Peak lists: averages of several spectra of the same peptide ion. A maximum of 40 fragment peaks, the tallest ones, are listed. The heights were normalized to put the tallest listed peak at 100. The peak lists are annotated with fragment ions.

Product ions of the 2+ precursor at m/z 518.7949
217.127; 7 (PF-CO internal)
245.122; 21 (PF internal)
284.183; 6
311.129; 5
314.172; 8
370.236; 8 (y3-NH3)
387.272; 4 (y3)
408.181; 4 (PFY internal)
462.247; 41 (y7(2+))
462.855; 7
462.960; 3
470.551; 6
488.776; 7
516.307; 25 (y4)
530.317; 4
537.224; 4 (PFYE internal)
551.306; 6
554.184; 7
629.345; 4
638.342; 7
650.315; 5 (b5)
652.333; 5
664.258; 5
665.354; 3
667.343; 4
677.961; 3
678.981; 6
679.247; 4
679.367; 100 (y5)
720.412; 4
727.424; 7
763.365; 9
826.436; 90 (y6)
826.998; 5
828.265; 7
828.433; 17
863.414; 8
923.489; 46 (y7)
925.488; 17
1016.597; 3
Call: IPFYELVR
Probability correct: 0.99
PTMs: none; Chemical formula: C51H77N11O12; Theoretical neutral mass: 1035.5753 Da; Explained intensity: 67%; Cleavages seen: 5 of 7

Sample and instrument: Taxonomy: Zea mays. The peptide ions were fragmented by CID.